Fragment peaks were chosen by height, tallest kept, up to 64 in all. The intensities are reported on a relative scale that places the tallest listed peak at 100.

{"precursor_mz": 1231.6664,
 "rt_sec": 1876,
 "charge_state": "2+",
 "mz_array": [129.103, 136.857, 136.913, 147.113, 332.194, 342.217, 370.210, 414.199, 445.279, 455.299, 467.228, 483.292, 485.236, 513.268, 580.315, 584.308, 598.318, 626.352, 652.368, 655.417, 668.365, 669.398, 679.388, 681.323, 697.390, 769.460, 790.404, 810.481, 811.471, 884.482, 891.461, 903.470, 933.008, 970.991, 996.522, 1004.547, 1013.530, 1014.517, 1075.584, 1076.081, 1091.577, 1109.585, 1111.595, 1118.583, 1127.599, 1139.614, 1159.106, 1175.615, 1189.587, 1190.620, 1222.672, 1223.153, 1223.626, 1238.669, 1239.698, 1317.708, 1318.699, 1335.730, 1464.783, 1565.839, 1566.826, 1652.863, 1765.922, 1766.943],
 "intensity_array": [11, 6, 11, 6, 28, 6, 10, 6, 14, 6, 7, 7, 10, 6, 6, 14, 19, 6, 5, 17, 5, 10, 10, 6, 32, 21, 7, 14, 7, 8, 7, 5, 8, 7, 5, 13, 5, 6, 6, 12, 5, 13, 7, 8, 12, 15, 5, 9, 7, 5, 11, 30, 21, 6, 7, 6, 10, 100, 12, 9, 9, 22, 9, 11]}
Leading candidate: IAGAGLDVLSTEPPKEDNPLLNAK
Confidence: very high, 99%
Other candidates: n/a
Mods: none; Formula: C108H180N28O37; Calculated mass: 2461.3064 Da; Error: +4.8 ppm; Share of listed intensity explained: 70%; Backbone bonds with an ion: 18 of 23; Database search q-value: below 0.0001; Protein: 2-hydroxyacid dehydrogenase, D-isomer specific (MMP0870, Q6LYW5); Protein positions: 254-277; Protein's organism: Methanococcus maripaludis
Fragment annotation:
1335.730: y_12
697.390: b_8
1223.153: precursor-NH3++
332.194: y_3
1652.863: y_15
769.460: y_7
598.318: b_7
655.417: y_6
1139.614: y_22++
445.279: y_4
810.481: b_9
1109.585: b_12-H2O
1464.783: y_13
1127.599: b_12
1076.081: y_20++ M+1
1222.672: precursor-H2O++
129.103: y_1-H2O
1318.699: y_12-NH3
370.210: b_5
669.398: a_8
679.388: b_8-H2O
1765.922: y_16
1565.839: y_14
933.008: y_17++
884.482: y_8
483.292: b_6
455.299: a_6
342.217: a_5
1317.708: y_12-H2O
681.323: internal PPKEDN
580.315: b_7-H2O
1238.669: y_11
1075.584: y_20++
147.113: y_1
668.365: y_12++
1013.530: y_9

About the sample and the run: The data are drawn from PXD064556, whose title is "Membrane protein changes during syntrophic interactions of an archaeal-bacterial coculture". Species listed for the study: Nitratidesulfovibrio vulgaris str. Hildenborough and Methanococcus maripaludis S2. Sample details: treatment: monoculture; material: whole cells; medium: CCMA medium, anaerobic, 37 °C; time: stationary phase. Proteins were proteolysed with trypsin. Instrument: Orbitrap Exploris 480 (fragmentation by HCD).